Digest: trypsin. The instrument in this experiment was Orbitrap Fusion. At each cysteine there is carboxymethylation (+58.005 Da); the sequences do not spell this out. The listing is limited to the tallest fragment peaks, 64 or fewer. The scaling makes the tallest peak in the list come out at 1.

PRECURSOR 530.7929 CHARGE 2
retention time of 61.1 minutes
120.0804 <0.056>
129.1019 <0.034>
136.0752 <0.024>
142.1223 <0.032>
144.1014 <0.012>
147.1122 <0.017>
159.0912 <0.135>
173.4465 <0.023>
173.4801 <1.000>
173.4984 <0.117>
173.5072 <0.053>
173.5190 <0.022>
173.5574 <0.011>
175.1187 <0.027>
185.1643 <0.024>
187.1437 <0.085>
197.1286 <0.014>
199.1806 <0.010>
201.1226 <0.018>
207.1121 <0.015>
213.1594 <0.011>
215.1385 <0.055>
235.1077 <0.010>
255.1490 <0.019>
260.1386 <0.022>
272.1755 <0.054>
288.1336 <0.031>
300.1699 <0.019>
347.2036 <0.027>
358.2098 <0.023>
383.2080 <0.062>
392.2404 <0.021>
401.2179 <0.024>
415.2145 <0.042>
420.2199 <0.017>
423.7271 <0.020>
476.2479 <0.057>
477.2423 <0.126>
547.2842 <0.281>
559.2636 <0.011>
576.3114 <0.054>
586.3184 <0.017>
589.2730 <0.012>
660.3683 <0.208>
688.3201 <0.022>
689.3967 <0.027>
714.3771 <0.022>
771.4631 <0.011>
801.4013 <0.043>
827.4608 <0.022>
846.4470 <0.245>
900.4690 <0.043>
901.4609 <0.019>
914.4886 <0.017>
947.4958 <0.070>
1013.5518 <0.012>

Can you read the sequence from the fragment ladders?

Precursor: m/z 530.7929; charge: 2+; neutral mass: 1059.571 Da.

y series, C-terminal end first, starting from the mass of water plus a proton (19.018):
y1 175.1187: +156.1009 = R
y3 347.2036: +172.0849 = possibly A + T (order not shown)
y4 476.2479: +129.0443 = E
y5 547.2842: +71.0363 = A
y6 660.3683: +113.0841 = L/I
y7 846.4470: +186.0787 = W
y8 947.4958: +101.0488 = T
MH+ exceeds the last y ion by 113.08, corresponding to L/I

b-ion ladder, read starting at the N-terminus, from a single proton (1.007):
b2 215.1385: +214.1312 = possibly L/I + T (order not shown)
b3 401.2179: +186.0794 = W
b? 714.3771: +313.1592 = a stretch of undetermined residues
The last b ion falls 328.19 short of MH+ minus water, which corresponds to a stretch of undetermined residues

Together the steps give LTWLAE<gap 172.0849>R, with each open stretch written as its mass. Read L as L or I.

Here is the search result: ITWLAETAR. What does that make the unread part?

The gap of 172.0849 is TA, calculated 172.085.
Total: 1059.571 Da calculated, 1059.571 Da from the precursor.

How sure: very strong
Identified fragments: 547.28 = y5 | 846.45 = y7 | 660.37 = y6 | 159.09 = immonium W | 187.14 = a2 | 947.50 = y8 | 383.21 = b3-H2O | 476.25 = y4 | 215.14 = b2 | 415.21 = y7-NH3^2 | 347.20 = y3 | 175.12 = y1 | 401.22 = b3 | 714.38 = b6 | 423.73 = y7^2 | 197.13 = b2-H2O
Likely interfering peptide: KSDIDEIVLVGGSTR [z=3] - 420.22 = y4 | 477.24 = y5 | 576.31 = y6 | 689.40 = y7 | 801.40 = b7 | 900.47 = b8 | 1013.55 = b9